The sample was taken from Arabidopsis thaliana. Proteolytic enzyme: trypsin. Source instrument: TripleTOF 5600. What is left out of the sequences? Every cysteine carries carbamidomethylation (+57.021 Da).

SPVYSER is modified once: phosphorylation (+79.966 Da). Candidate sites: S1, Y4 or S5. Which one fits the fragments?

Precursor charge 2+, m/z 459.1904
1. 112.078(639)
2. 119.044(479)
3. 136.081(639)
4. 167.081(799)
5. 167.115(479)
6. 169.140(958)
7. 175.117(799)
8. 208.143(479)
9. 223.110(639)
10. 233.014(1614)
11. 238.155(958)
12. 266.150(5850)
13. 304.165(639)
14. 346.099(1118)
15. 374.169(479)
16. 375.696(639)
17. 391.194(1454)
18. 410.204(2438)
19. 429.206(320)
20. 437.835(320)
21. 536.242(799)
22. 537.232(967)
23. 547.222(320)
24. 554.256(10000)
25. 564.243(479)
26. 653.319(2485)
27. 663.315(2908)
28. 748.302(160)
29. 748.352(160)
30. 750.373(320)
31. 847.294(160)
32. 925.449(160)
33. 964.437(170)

Looking at y6(2+) at 375.696, y4 at 554.256 and y5 at 653.319, the match is with S1, not with Y4. ion(s): y3 at 391.194, y4 at 554.256 and y5 at 653.319 | fits: S1 | does not fit: S5. Localized to S1: S[+79.9663]PVYSER.

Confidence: 99%
Peak labels: 167.081 b2-H3PO4, 175.117 y1, 266.150 b3-H3PO4, 304.165 y2, 374.169 y3-NH3, 375.696 y6(2+), 391.194 y3, 410.204 precursor-H3PO4(2+), 429.206 b4-H3PO4, 536.242 y4-H2O, 537.232 y4-NH3, 554.256 y4, 653.319 y5, 750.373 y6